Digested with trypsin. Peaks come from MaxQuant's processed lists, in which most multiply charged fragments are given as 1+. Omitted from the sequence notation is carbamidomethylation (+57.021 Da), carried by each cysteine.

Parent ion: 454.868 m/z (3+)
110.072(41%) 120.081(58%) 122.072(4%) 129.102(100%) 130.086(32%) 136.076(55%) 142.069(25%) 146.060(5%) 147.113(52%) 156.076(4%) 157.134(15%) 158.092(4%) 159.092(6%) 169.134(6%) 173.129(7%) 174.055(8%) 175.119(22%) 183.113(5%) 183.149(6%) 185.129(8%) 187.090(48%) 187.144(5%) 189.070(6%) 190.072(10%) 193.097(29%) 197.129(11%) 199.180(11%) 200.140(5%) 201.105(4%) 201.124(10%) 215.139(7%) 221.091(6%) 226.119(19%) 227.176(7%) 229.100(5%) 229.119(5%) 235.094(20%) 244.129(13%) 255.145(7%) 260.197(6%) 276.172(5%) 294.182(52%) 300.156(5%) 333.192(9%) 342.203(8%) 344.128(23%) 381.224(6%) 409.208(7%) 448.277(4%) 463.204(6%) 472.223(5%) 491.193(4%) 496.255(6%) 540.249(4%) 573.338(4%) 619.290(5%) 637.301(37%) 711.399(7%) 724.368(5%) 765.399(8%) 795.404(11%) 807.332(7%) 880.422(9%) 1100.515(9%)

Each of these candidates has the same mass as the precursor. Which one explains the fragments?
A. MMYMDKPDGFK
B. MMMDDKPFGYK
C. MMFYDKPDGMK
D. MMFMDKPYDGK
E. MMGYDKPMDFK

E, which is MMGYDKPMDFK.

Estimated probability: 99%
Assignments:
147.113  y1
294.182  y2
409.208  y3
540.249  y4
637.301  y5
765.399  y6
880.422  y7
1100.515  y9
129.102  y1-H2O
130.086  y1-NH3
276.172  y2-H2O
619.290  y5-H2O
235.094  a2
344.128  internal PMD
472.223  internal DKPM
491.193  internal PMDF
120.081  imm F
136.076  imm Y